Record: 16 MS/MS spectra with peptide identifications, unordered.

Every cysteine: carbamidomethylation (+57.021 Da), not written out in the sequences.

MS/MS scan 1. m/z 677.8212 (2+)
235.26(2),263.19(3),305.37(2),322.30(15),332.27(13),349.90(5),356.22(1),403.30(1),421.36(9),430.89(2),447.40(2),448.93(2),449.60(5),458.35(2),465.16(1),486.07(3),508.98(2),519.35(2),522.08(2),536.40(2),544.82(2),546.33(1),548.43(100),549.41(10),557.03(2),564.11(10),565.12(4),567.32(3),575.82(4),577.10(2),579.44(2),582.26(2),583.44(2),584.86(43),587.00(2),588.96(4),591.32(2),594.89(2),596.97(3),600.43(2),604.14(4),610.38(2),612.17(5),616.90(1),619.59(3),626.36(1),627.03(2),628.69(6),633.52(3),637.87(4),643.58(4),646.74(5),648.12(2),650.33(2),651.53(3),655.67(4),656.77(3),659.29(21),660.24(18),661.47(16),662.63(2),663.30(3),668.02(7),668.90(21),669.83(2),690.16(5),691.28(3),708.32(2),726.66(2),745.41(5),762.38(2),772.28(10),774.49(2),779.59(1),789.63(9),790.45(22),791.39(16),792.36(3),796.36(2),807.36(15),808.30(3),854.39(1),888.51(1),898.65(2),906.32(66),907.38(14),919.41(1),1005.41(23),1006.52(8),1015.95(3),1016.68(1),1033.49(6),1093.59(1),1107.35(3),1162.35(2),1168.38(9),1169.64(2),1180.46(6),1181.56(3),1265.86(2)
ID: VSYVDNEPEFR 99%
Modified residues: none
Formula: C60H87N15O21
Matched intensity: 62%
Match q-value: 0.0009
Observed mass: 1353.628 Da
Annotation: y4+ = 548.43 | y7+ = 906.32 | y8+ = 1005.41 | y9+ = 1168.38 | y9++ = 584.86 | b5+ = 564.11 | b7+ = 807.36 | b9+ = 1033.49 | b10+ = 1180.46 | y5-H2O+ = 659.29 | b3-H2O+ = 332.27 | b7-NH3+ = 790.45 | b10-H2O+ = 1162.35 | a4+ = 421.36 | y2+ or a3+ = 322.30 | precursor-H2O++ = 668.90 | y4+ 13C = 549.41 | b5+ 13C = 565.12 | b7+ 13C = 808.30 | y7+ 13C = 907.38 | y8+ 13C = 1006.52 | b10+ 13C = 1181.56

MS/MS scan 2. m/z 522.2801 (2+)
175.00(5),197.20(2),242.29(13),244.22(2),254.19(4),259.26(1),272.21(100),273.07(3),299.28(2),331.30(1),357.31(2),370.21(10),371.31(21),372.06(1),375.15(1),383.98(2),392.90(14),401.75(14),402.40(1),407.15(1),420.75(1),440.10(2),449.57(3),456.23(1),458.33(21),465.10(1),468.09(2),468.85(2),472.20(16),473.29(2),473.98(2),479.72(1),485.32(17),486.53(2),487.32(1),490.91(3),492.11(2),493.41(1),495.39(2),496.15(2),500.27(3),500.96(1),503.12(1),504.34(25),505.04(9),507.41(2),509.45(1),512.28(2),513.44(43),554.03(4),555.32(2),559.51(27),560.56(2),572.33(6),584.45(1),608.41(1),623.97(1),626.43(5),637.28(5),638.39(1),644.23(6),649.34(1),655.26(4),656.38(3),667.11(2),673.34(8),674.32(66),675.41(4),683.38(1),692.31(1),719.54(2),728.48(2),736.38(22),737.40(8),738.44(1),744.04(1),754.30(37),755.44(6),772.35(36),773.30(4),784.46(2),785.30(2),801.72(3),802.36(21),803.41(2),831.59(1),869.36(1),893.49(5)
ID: AGLQDSTVPR 99%
Modified residues: none
Formula: C43H74N14O16
Matched intensity: 73%
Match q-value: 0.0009
Observed mass: 1042.546 Da
Annotation: y1+ = 175.00 | y2+ = 272.21 | y3+ = 371.31 | y4+ = 472.20 | y5+ = 559.51 | y6+ = 674.32 | y7+ = 802.36 | y7++ = 401.75 | y8++ = 458.33 | b3+ = 242.29 | b4+ = 370.21 | b5+ = 485.32 | b6+ = 572.33 | b7+ = 673.34 | b8+ = 772.35 | y2-H2O+ = 254.19 | y7-H2O++ = 392.90 | b6-NH3+ = 555.32 | b7-H2O+ = 655.26 | b8-H2O+ = 754.30 | precursor-H2O++ = 513.44 | y4+ 13C = 473.29 | y5+ 13C = 560.56 | y6+ 13C = 675.41 | b8+ 13C = 773.30 | y7+ 13C = 803.41

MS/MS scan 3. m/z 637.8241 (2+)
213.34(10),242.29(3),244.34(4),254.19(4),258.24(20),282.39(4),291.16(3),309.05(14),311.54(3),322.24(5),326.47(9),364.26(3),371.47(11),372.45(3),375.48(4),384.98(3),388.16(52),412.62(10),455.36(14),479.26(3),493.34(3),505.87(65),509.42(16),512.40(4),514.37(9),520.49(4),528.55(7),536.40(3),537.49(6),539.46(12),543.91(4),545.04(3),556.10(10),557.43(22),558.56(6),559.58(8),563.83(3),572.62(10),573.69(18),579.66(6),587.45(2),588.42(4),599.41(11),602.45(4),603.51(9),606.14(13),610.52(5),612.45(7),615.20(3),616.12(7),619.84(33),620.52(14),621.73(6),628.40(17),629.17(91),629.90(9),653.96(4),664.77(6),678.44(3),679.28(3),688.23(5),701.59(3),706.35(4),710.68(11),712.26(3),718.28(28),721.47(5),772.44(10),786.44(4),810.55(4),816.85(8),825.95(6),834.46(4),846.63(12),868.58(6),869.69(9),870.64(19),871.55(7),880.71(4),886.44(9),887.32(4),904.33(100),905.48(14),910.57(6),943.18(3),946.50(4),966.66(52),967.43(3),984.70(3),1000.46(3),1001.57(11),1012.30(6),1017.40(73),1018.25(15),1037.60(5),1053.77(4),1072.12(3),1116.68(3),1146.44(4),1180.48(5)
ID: TGVLWDNTPSGK 99%
Modified residues: none
Formula: C56H87N15O19
Matched intensity: 38%
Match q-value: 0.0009
Observed mass: 1273.634 Da
Annotation: y3+ = 291.16 | y4+ = 388.16 | y7+ = 718.28 | y8+ = 904.33 | y9+ = 1017.40 | y9++ = 509.42 | b3+ = 258.24 | b7+ = 786.44 | y8-H2O+ = 886.44 | y9-NH3+ = 1000.46 | precursor-H2O++ = 629.17 | y8+ 13C = 905.48 | y9+ 13C = 1018.25

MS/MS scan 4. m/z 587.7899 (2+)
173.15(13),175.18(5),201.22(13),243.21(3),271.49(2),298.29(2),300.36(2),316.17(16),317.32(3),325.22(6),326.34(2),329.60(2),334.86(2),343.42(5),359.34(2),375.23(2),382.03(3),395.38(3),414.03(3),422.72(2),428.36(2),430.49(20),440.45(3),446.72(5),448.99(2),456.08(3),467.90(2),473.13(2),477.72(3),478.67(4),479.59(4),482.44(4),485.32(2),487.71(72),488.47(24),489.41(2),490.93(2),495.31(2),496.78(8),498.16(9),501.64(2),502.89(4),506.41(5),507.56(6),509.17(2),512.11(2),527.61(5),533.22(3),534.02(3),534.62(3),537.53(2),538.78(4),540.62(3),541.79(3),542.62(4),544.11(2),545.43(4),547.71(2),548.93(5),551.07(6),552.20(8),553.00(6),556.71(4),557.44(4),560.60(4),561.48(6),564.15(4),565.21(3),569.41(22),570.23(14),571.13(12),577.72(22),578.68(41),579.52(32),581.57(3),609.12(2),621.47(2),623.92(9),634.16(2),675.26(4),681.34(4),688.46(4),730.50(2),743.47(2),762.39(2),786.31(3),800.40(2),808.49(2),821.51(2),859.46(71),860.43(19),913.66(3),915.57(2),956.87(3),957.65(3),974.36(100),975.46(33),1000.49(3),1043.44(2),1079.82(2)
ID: TVDPSNDALSR 99%
Modified residues: none
Formula: C47H79N15O20
Matched intensity: 52%
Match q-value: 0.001
Observed mass: 1173.565 Da
Annotation: y1+ = 175.18 | y3+ = 375.23 | y5+ = 561.48 | y8+ = 859.46 | y8++ = 430.49 | y9+ = 974.36 | y9++ = 487.71 | b2+ = 201.22 | b3+ = 316.17 | b8+ = 800.40 | b10+ = 1000.49 | y4-H2O+ = 428.36 | b3-H2O+ = 298.29 | a2+ = 173.15 | precursor-H2O++ = 578.68 | y8+ 13C = 860.43 | y9+ 13C = 975.46

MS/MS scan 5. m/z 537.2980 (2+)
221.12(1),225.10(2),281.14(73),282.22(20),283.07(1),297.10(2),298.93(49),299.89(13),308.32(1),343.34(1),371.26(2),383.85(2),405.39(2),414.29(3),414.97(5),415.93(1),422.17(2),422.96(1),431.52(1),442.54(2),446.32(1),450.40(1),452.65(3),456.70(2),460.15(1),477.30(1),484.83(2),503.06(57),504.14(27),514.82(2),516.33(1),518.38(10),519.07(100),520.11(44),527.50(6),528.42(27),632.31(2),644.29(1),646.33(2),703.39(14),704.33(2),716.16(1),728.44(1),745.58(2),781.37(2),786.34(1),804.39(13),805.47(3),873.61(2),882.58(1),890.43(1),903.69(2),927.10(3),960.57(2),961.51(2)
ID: LGVTGEQLEK 85%; alternatively ISQLLEENK 10%
Modified residues: none
Formula: C46H80N12O17
Matched intensity: 12%
Observed mass: 1072.581 Da
Annotation, assuming the first: y6+ = 703.39 | y7+ = 804.39 | y8++ = 452.65 | precursor-H2O++ = 528.42 | y6+ 13C = 704.33 | y7+ 13C = 805.47

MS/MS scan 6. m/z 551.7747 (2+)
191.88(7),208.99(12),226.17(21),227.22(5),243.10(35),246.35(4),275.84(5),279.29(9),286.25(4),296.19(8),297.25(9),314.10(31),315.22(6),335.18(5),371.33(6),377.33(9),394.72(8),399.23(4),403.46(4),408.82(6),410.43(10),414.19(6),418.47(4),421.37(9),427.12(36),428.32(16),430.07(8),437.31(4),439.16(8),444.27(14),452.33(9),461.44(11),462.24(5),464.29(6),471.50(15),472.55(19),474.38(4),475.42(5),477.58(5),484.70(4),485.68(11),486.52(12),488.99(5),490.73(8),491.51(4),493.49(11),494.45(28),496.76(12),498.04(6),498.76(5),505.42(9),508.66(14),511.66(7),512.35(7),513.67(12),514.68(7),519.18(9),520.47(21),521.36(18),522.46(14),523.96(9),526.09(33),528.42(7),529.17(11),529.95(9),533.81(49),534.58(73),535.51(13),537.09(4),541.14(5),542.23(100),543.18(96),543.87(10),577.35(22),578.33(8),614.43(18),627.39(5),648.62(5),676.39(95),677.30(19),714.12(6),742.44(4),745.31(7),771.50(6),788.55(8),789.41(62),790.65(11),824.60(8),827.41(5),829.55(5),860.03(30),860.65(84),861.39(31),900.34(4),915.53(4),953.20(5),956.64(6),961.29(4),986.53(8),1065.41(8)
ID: NQAIVDDAEK 99%
Modified residues: none
Formula: C45H75N13O19
Matched intensity: 33%
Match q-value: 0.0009
Observed mass: 1101.535 Da
Annotation: y5+ = 577.35 | y6+ = 676.39 | y7+ = 789.41 | y8+ = 860.65 | b2+ = 243.10 | b3+ = 314.10 | b4+ = 427.12 | b5+ = 526.09 | b8+ = 827.41 | y4-H2O+ = 444.27 | y7-H2O+ = 771.50 | b2-NH3+ = 226.17 | b3-H2O+ = 296.19 | b3-NH3+ = 297.25 | a3+ = 286.25 | a4+ = 399.23 | y5+ 13C = 578.33 | y6+ 13C = 677.30

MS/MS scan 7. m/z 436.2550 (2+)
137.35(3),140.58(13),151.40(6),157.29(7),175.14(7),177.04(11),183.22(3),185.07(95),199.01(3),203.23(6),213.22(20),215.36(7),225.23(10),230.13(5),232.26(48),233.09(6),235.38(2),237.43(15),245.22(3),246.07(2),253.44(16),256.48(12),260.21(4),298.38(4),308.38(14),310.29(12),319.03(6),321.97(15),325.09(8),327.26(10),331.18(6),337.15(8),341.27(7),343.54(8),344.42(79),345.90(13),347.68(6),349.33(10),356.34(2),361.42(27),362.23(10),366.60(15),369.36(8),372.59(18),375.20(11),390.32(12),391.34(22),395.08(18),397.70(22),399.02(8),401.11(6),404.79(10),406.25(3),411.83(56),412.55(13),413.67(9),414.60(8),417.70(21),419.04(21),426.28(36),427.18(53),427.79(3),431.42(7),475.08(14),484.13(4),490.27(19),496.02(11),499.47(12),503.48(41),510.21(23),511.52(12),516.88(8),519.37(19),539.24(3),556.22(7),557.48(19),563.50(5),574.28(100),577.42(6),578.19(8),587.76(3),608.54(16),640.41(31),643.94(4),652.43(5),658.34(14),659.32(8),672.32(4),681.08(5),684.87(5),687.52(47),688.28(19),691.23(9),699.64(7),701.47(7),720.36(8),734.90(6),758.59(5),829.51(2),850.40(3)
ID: ALIAAAEGR 99%
Modified residues: none
Formula: C37H66N12O12
Matched intensity: 39%
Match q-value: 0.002
Observed mass: 870.495 Da
Annotation: y1+ = 175.14 | y2+ = 232.26 | y3+ = 361.42 | y5+ = 503.48 | y6+ = 574.28 | y7+ = 687.52 | y7++ = 344.42 | b2+ = 185.07 | b3+ = 298.38 | b4+ = 369.36 | b6+ = 511.52 | b7+ = 640.41 | precursor-H2O++ = 427.18 | y3+ 13C = 362.23

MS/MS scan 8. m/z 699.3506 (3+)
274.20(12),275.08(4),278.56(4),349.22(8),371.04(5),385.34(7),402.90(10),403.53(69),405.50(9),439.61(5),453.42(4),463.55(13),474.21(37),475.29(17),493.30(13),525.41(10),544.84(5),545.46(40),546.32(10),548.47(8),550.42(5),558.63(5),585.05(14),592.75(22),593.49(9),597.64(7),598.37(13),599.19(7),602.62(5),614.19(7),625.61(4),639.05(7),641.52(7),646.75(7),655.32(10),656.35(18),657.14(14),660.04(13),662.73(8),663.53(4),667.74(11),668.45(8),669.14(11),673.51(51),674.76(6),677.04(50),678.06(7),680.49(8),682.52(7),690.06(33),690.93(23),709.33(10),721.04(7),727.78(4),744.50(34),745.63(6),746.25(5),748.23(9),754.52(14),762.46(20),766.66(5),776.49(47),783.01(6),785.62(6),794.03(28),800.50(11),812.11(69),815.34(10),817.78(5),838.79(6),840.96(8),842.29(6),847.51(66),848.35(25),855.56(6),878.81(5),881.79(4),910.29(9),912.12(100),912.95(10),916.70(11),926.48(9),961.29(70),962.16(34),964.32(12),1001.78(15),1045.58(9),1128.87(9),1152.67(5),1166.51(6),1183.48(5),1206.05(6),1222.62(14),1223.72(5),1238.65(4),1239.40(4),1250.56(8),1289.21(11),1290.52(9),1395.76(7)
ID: FYKLDVDDVGEAAQAAEVR 99%
Modified residues: none
Formula: C92H142N24O32
Matched intensity: 48%
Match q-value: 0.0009
Observed mass: 2095.030 Da
Annotation: y2+ = 274.20 | y3+ = 403.53 | y4+ = 474.21 | y5+ = 545.46 | y6+ = 673.51 | y7+ = 744.50 | y8+ = 815.34 | y10+ = 1001.78 | b6+ = 766.66 | b9++ = 548.47 | b10+ = 1152.67 | b11++ = 641.52 | b12++ = 677.04 | b14++ = 776.49 | b15++ = 812.11 | b16++ = 847.51 | b17++ = 912.12 | b18++ = 961.29 | y3-H2O+ = 385.34 | y5+ 13C = 546.32 | y7+ 13C = 745.63

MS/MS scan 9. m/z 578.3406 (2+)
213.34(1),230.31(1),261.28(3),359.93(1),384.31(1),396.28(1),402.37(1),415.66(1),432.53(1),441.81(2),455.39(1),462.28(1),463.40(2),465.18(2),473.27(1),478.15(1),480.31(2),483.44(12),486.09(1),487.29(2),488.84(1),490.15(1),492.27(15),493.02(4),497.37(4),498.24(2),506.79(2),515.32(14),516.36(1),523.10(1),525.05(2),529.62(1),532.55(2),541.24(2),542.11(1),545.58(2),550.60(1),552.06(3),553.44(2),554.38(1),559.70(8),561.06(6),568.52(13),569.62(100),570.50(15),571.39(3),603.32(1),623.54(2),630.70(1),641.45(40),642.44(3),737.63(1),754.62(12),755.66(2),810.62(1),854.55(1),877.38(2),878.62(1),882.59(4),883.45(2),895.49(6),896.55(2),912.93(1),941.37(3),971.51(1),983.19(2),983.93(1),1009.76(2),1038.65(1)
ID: TATQIAPLVNK 99%
Modified residues: none
Formula: C51H90N14O16
Matched intensity: 68%
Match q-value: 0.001
Observed mass: 1154.667 Da
Annotation: y2+ = 261.28 | y6+ = 641.45 | y7+ = 754.62 | y8+ = 882.59 | y9++ = 492.27 | b5+ = 515.32 | b9+ = 895.49 | y9-H2O++ = 483.44 | b5-H2O+ = 497.37 | b6-H2O+ = 568.52 | precursor-H2O++ = 569.62 | b5+ 13C = 516.36 | y6+ 13C = 642.44 | y7+ 13C = 755.66 | y8+ 13C = 883.45 | b9+ 13C = 896.55

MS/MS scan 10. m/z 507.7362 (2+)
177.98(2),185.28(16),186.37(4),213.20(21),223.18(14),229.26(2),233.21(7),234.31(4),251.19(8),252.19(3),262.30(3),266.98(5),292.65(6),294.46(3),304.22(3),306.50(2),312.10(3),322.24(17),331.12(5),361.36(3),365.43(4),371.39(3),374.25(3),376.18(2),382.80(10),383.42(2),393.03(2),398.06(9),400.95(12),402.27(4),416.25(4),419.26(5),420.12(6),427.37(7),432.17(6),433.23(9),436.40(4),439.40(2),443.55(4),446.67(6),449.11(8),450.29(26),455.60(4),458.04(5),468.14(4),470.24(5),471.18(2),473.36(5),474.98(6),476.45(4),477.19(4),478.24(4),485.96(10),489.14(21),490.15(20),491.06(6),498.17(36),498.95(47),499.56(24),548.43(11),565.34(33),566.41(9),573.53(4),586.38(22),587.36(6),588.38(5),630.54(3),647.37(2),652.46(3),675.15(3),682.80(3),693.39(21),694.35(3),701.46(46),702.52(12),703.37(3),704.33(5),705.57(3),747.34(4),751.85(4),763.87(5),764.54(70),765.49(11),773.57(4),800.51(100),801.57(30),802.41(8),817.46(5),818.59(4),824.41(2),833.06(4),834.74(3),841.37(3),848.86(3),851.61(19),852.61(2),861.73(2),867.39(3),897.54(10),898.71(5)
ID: YSAQDQFR 99%
Modified residues: none
Formula: C44H63N13O15
Matched intensity: 32%
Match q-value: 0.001
Observed mass: 1013.458 Da
Annotation: y4+ = 565.34 | y6+ = 764.54 | y6++ = 382.80 | y7+ = 851.61 | b2+ = 251.19 | b2-H2O+ = 233.21 | b4-NH3+ = 433.23 | a2+ = 223.18 | b3+ or y2+ = 322.24 | y3+ or b4+ = 450.29 | y4-NH3+ or b5-NH3+ = 548.43 | y5+ or b6+ = 693.39 | precursor-H2O++ = 498.95 | y4+ 13C = 566.41 | y6+ 13C = 765.49 | y7+ 13C = 852.61

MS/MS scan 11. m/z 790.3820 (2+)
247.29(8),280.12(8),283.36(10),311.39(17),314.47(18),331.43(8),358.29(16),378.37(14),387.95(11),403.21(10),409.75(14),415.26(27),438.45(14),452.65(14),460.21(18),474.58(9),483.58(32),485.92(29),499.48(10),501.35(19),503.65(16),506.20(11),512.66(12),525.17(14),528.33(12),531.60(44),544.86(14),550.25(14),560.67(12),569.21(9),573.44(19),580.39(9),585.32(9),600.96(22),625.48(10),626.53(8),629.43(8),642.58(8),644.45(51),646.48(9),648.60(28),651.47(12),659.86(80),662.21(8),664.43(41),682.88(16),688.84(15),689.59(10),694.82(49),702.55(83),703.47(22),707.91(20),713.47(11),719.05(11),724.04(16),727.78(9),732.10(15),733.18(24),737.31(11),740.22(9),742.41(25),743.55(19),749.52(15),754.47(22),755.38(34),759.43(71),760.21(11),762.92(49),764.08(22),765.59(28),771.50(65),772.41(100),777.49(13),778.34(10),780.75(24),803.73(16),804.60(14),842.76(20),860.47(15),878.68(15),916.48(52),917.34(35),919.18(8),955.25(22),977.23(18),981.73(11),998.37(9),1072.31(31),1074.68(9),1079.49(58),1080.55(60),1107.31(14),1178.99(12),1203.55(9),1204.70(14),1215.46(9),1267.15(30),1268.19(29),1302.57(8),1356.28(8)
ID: SSSPAAYLTPVESDR 99%
Modified residues: none
Formula: C67H106N18O26
Matched intensity: 24%
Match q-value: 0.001
Observed mass: 1578.749 Da
Annotation: y4+ = 506.20 | y6+ = 702.55 | y8+ = 916.48 | y9+ = 1079.49 | y12++ = 659.86 | b6+ = 501.35 | b7+ = 664.43 | b8+ = 777.49 | b9+ = 878.68 | b11+ = 1074.68 | b8-H2O+ = 759.43 | b9-H2O+ = 860.47 | y6+ 13C = 703.47 | y8+ 13C = 917.34

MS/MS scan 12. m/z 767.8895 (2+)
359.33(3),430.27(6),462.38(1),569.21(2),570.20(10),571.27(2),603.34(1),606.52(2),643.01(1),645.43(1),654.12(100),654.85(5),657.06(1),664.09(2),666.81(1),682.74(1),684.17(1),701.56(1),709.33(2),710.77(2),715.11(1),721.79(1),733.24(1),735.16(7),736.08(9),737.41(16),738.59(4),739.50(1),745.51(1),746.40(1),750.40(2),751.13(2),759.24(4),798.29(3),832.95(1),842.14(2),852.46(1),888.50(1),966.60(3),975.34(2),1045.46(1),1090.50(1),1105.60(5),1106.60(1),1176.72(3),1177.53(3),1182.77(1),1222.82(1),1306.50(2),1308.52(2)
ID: DIPGWNDPPLAPSR 99%
Modified residues: none
Formula: C69H103N19O21
Matched intensity: 62%
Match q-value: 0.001
Observed mass: 1533.764 Da
Annotation: y3+ = 359.33 | y4+ = 430.27 | y7+ = 737.41 | y9+ = 966.60 | y12++ = 654.12 | b7+ = 798.29 | b10+ = 1105.60 | b11+ = 1176.72 | y7+ 13C = 738.59 | b10+ 13C = 1106.60

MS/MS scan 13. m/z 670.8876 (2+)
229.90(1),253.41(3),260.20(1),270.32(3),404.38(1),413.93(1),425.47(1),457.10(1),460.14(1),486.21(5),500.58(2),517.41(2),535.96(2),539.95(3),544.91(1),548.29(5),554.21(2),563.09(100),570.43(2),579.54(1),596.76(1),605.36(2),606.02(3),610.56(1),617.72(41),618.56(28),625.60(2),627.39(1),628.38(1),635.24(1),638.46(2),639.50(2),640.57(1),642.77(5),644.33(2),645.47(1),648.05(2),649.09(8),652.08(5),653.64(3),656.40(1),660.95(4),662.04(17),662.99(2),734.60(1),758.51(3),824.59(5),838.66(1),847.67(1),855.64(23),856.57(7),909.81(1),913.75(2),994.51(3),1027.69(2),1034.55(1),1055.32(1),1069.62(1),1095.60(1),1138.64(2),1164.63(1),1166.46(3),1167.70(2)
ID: SELRPLQISAAR 99%
Modified residues: none
Formula: C57H101N19O18
Matched intensity: 49%
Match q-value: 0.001
Observed mass: 1339.761 Da
Annotation: y7+ = 758.51 | y8+ = 855.64 | y10++ = 563.09 | b4+ = 486.21 | b7+ = 824.59 | y9-NH3+ = 994.51 | a11+ = 1138.64 | precursor-H2O++ = 662.04 | y8+ 13C = 856.57

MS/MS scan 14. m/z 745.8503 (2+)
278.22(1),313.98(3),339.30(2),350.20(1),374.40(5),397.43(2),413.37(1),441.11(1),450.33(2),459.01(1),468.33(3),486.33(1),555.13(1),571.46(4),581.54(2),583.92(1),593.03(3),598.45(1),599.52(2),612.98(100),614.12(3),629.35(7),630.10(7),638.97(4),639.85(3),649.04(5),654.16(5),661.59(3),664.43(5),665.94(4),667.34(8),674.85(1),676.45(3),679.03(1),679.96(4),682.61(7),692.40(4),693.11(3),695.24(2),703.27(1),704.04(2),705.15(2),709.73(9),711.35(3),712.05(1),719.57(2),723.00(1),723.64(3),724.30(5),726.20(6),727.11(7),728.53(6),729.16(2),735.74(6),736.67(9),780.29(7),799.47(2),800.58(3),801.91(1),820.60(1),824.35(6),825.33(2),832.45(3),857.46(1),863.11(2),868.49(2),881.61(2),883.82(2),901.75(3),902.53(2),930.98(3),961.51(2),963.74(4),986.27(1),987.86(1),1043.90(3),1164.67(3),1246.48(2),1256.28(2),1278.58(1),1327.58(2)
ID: GSHGGMPSLGQMFGK 90%
Modified residues: none
Formula: C63H99N19O19S2
Matched intensity: 11%
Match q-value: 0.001
Observed mass: 1489.686 Da
Annotation: y6+ = 667.34 | y7+ = 780.29 | b8+ = 711.35 | b9+ = 824.35 | b8-H2O+ = 693.11 | precursor-H2O++ = 736.67 | b9+ 13C = 825.33

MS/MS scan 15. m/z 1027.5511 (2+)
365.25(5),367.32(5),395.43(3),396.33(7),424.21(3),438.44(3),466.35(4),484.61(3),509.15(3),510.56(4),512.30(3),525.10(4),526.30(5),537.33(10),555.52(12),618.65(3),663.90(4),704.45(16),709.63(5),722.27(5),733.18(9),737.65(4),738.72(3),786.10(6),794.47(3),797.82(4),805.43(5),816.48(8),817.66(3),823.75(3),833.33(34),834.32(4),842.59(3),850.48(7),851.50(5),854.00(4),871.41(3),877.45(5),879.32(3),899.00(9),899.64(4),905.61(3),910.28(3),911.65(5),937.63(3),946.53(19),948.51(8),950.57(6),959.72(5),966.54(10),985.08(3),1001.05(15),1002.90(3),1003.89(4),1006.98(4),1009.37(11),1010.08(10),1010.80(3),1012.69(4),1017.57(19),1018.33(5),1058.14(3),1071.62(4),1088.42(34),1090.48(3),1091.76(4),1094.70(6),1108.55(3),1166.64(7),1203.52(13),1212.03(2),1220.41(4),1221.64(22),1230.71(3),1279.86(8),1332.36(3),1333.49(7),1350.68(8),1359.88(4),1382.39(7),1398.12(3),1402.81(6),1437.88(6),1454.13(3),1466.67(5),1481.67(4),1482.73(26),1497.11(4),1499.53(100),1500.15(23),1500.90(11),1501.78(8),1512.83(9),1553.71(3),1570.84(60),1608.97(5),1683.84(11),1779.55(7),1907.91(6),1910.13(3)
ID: GSIILAPNTVAAIESNNNGAK 99%
Modified residues: none
Formula: C87H148N26O31
Matched intensity: 57%
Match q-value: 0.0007
Observed mass: 2053.088 Da
Annotation: y7+ = 704.45 | y8+ = 833.33 | y9+ = 946.53 | y10+ = 1017.57 | y11+ = 1088.42 | y14+ = 1402.81 | y15+ = 1499.53 | y16+ = 1570.84 | y17+ = 1683.84 | y18++ = 899.00 | y19+ = 1910.13 | b6+ = 555.52 | b10+ = 966.54 | b12+ = 1108.55 | b13+ = 1221.64 | b14+ = 1350.68 | b15+ = 1437.88 | b20+ = 1907.91 | y15-H2O+ = 1481.67 | y15-NH3+ = 1482.73 | y16-NH3+ = 1553.71 | b5-H2O+ = 466.35 | b6-H2O+ = 537.33 | b9-NH3+ = 850.48 | b10-H2O+ = 948.51 | b12-H2O+ = 1090.48 | b13-H2O+ = 1203.52 | y8+ 13C = 834.32 | b9-NH3+ 13C = 851.50

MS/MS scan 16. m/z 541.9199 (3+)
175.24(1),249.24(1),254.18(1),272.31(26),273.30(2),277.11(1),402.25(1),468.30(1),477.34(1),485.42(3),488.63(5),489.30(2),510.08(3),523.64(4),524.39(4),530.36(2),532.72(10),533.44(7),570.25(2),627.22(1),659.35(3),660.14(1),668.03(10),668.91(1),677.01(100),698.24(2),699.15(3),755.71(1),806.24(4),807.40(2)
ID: LNEQGLAHDDGSDPR 90%
Modified residues: none
Formula: C65H102N22O27
Matched intensity: 75%
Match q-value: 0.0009
Observed mass: 1622.738 Da
Annotation: y2+ = 272.31 | y13++ = 699.15 | b13++ = 677.01 | y10-H2O++ = 532.72 | b5-H2O+ = 524.39 | b13-H2O++ = 668.03

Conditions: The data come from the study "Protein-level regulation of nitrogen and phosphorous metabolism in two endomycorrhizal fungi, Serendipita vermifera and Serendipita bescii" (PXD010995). The material is from Serendipita vermifera MAFF 305830. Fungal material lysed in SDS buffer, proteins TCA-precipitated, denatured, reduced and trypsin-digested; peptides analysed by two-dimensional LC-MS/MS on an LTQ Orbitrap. The proteins were cleaved with trypsin. MS2 resolution: low (0.5 m/z tolerance).